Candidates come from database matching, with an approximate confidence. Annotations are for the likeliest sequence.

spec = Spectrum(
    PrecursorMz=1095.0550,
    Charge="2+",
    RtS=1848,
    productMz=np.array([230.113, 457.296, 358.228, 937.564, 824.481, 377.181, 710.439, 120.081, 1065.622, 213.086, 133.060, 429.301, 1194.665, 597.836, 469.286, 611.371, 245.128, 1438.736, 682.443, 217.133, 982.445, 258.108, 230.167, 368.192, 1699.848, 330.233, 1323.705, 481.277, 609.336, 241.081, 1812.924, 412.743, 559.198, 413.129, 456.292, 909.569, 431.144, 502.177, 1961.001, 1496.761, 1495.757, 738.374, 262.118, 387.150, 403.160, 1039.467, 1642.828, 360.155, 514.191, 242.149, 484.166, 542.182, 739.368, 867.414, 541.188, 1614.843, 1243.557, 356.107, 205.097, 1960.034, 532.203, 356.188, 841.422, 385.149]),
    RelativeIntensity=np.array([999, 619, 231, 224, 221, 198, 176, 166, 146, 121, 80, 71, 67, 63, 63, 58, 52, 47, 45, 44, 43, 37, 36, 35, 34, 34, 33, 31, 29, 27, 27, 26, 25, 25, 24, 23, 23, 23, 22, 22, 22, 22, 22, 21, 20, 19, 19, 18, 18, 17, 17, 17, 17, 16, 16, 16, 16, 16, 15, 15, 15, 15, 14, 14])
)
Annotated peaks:
  120.081 immonium F
  133.060 y1
  205.097 int. GF
  213.086 y2-NH3
  217.133 int. FP-CO
  230.113 y2
  242.149 int. IQ
  245.128 int. FP
  258.108 int. QE
  262.118 int. GFG
  330.233 a1
  358.228 b1
  360.155 y3-NH3
  368.192 int. PGVN
  377.181 y3
  387.150 int. QEE
  429.301 a2
  457.296 b2
  481.277 int. PGVNI
  502.177 int. QEED
  609.336 int. PGVNIQ
  611.371 b4
  682.443 a5
  710.439 b5
  824.481 b6
  909.569 a7
  937.564 b7
  1065.622 b8
  1194.665 b9
  1323.705 b10
  1438.736 b11
  1495.757 b12
  1496.761 b12 M+1
  1642.828 b13
  1699.848 b14
  1812.924 b15
Top hit: (+229.16)-QVPGVNIQEEDGFGLFPN - 99%
Calculated monoisotopic mass: 2188.1003 Da
Precursor mass error: -2.2 ppm
Matched intensity: 86%
Bond coverage: 16 of 17
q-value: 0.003
Taxon: Qipengyuania flava
Observed mass: 2188.095 Da
Cleavage: one end was not made by the enzyme

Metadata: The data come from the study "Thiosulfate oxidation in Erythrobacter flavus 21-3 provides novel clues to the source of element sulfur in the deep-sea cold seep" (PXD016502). Taxon: Qipengyuania flava. Experimental condition: strain: 21-3; genome: CP032228; material: cells; genotype: wild type; medium: 2216E marine broth in artificial seawater. The peptides come from proteins digested with trypsin. Acquisition: HCD on Q Exactive Plus.